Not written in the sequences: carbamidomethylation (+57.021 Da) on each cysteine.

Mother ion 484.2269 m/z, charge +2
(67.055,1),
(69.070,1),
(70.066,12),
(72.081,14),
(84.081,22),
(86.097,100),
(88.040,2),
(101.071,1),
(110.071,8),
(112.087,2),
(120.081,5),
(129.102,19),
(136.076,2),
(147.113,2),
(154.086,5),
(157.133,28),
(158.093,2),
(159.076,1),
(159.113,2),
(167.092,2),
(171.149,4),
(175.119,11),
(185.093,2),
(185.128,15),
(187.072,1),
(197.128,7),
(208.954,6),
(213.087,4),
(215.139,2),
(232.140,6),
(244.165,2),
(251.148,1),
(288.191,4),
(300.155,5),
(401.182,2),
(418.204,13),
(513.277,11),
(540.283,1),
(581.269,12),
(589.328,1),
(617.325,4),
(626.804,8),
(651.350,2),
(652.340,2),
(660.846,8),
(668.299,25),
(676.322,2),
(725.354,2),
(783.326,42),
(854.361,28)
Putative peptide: IADSYGGER (prob. 99%)
Mods: none; Elemental formula: C40H62N12O16; Error: -1.5 ppm; Intensity explained: 62%; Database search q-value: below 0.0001; Protein match: Alpha-glucosidase (RAM_35505, A0A9R0P3K9); Residues: 242-250; Taxon: Amycolatopsis mediterranei; Residues whose order the peaks leave open: G6-E8
Peak annotations: 175.119: y1, 418.204: y4, 581.269: y5, 668.299: y6, 783.326: y7, 854.361: y8, 185.128: b2, 300.155: b3, 158.093: y1-NH3, 401.182: y4-NH3, 157.133: a2, 159.076: internal AD-CO, 187.072: internal AD, 86.097: immonium L/I, 88.040: immonium D, 112.087: immonium R-NH3, 136.076: immonium Y

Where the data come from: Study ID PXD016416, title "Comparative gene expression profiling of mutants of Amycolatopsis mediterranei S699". The biological material was derived from Amycolatopsis mediterranei S699. The sample: material: cells. Proteolytic enzyme: trypsin. Source instrument: Q Exactive.